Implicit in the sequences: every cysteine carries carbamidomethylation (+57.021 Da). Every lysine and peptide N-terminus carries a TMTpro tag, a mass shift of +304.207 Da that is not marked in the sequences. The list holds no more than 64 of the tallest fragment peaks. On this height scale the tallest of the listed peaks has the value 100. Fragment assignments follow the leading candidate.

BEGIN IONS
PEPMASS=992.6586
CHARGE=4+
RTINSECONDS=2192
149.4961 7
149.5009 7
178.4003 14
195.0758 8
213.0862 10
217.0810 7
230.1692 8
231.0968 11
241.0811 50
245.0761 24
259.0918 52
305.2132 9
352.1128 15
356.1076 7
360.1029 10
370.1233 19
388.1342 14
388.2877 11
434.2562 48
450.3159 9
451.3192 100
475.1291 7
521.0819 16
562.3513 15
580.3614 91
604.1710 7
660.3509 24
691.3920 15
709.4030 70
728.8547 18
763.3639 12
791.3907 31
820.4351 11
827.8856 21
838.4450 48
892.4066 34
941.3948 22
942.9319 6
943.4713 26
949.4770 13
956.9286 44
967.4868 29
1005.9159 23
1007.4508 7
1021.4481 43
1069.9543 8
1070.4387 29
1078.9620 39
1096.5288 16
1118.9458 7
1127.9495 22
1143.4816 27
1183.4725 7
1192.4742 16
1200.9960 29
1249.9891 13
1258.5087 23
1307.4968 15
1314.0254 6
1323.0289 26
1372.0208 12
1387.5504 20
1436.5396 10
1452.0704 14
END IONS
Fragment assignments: 451.3192 is y1; 580.3614 is y2; 709.4030 is y3; 838.4450 is y4; 967.4868 is y5; 1096.5288 is y6; 434.2562 is b1; 660.3509 is b3; 791.3907 is b4; 728.8547 is b10^2; 941.3948 is b13^2; 1005.9159 is b14^2; 1070.4387 is b15^2; 1127.9495 is b16^2; 1192.4742 is b17^2; 1249.9891 is b18^2; 1307.4968 is b19^2; 1372.0208 is b20^2; 1436.5396 is b21^2; 562.3513 is y2-18; 691.3920 is y3-18; 820.4351 is y4-18; 949.4770 is y5-18; 763.3639 is b11-98^2; 827.8856 is b12-98^2; 892.4066 is b13-98^2; 956.9286 is b14-98^2; 1021.4481 is b15-98^2; 1078.9620 is b16-98^2; 1118.9458 is b16-18^2; 1143.4816 is b17-98^2; 1183.4725 is b17-18^2; 1200.9960 is b18-98^2; 1258.5087 is b19-98^2; 1323.0289 is b20-98^2; 1387.5504 is b21-98^2; 1452.0704 is b22-98^2; 217.0810 is int(ED-28); 231.0968 is int(EE-28); 241.0811 is int(EE-18); 245.0761 is int(ED); 259.0918 is int(EE); 360.1029 is int(DED); 370.1233 is int(EEE-18); 388.1342 is int(EEE); 475.1291 is int(DEDD); 305.2132 is whole tag
Candidate: EPEMPGPREES(+79.97)EEEEDEDDEEEEEEEK, 0.99
PTMs: phosphorylation on S11
Calculated mass: 3966.6018 Da
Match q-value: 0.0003
Protein: Protein DEK (DEK, P35659)
Organism: Homo sapiens
Precursor neutral mass: 3966.605 Da
Stretches of unproven order: P2-E3, P5-E10, S11-E13

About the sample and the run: Source organism: Homo sapiens. Digestion was done with trypsin. Fragmentation: HCD; instrument: Orbitrap Fusion Lumos.